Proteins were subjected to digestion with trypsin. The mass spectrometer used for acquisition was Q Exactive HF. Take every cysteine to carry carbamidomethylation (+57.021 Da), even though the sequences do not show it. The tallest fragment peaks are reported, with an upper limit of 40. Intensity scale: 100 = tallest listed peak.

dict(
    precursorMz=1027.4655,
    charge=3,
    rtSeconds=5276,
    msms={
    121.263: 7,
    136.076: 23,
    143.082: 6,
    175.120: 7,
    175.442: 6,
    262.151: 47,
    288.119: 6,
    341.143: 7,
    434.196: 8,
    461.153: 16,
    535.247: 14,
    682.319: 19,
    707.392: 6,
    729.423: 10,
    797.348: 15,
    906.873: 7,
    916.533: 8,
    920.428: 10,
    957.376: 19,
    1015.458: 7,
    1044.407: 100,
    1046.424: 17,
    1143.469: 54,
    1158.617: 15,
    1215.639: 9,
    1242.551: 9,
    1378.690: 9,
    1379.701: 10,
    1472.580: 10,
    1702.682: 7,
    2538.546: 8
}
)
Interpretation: AASEAGPLKGYLGYTEDDVVSCDFTGDSR (confidence 99%)
Elemental formula: C131H198N34O50S | Mass error: +1.0 ppm | Bonds covered: 15 of 28 | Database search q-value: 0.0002
Peak labels:
m/z 1044.407: y9
m/z 1143.469: y10
m/z 262.151: y2
m/z 136.076: immonium Y
m/z 957.376: y8
m/z 682.319: y6
m/z 461.153: TEDD internal
m/z 797.348: y7
m/z 1158.617: b12
m/z 535.247: y5
m/z 1379.701: b14 iso1
m/z 1472.580: y13
m/z 1242.551: y11
m/z 1378.690: b14
m/z 1215.639: b13
m/z 434.196: y4
m/z 175.120: y1
m/z 1702.682: y15
m/z 341.143: b4-H2O
m/z 143.082: b2
m/z 288.119: ASE internal